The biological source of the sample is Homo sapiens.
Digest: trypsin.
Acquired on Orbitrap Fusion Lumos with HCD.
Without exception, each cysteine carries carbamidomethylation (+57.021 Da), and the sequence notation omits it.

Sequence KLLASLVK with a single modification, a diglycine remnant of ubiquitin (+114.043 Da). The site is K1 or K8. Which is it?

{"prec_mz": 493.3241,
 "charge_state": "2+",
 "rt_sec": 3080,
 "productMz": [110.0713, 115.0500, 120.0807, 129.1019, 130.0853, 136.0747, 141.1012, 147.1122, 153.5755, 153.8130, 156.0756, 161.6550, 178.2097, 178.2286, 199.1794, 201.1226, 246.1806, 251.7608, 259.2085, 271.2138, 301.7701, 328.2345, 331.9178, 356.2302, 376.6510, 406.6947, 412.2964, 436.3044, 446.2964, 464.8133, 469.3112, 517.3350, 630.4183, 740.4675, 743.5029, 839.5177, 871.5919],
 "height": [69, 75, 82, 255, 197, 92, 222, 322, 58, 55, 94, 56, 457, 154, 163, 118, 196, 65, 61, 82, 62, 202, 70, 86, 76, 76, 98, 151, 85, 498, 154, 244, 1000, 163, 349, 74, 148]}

With the modification on K1 there is a fit to y1 at 147.1122, y6 at 630.4183 and y7 at 743.5029; with it on K8 there is not. The modification is located at K1, i.e. K[GG]LLASLVK.

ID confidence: high, 99%
Peak labels: 129.1019 y1-H2O, 130.0853 y1-NH3, 147.1122 y1, 201.1226 int. SL, 246.1806 y2, 328.2345 a2, 356.2302 b2, 446.2964 y4, 469.3112 b3, 517.3350 y5, 630.4183 y6, 740.4675 b6, 743.5029 y7